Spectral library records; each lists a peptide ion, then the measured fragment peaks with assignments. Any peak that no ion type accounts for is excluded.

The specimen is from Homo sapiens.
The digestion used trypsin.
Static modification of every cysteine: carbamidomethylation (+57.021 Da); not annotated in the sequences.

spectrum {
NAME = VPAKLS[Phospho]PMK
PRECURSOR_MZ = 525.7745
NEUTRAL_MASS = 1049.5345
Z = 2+
| ProductMz | norm. int. | assignment |
| ---: | ---: | ---: |
| 378.730 | 117 | y7-H3PO4++ |
| 427.252 | 1000 | y8-H3PO4++ |
| 427.716 | 89 | y7++ |
| 467.734 | 79 | y8-NH3++ |
| 476.239 | 931 | y8++ |
| 476.786 | 337 | p-H3PO4++ |
| 542.201 | 51 | y4 |
| 557.305 | 126 | y5-H3PO4 |
| 578.364 | 117 | b6-H3PO4 |
| 756.440 | 87 | y7-H3PO4 |
| 783.383 | 224 | y6 |
| 806.466 | 52 | b8-H3PO4 |
| 853.493 | 173 | y8-H3PO4 |
| 854.428 | 159 | y7 |
| 951.469 | 106 | y8 |
}
P(correct): 99%